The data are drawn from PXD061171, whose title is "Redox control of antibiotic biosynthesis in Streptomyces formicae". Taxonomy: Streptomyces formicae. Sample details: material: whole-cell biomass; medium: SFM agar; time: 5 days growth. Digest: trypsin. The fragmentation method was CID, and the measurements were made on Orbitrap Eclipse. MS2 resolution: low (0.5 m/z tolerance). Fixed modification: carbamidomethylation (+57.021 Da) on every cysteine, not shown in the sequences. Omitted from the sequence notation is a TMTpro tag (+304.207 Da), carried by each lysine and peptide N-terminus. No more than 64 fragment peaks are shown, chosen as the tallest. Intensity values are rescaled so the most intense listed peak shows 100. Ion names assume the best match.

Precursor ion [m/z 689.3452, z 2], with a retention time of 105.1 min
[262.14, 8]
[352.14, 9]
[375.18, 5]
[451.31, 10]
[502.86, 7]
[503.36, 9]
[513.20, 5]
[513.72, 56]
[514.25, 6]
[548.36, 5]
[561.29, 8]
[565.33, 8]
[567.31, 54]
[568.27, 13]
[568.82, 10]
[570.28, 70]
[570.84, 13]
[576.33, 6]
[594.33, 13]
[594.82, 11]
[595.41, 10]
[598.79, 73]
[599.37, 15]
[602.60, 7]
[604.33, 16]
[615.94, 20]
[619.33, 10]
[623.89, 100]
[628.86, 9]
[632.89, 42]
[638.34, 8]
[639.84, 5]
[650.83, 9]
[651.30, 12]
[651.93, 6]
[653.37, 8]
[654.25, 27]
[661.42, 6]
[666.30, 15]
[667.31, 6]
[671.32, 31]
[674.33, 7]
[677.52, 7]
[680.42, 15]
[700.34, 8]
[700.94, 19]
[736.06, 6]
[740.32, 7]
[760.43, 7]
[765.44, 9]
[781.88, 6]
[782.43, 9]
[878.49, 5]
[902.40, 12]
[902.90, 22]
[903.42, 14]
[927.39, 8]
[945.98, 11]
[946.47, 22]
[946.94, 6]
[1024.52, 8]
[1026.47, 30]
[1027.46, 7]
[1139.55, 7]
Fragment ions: 352.14 (y3 +LGY), 451.31 (y4 +V), 740.32 (y6 +CE), 638.34 (b2 +FW), 927.39 (b4 +CE), 1026.47 (b5 +V), 1139.55 (b6 +L), 680.42 (prec-H2O²⁺), 1027.46 (b5 13C)
Proposed sequence: FWCEVLGY 55%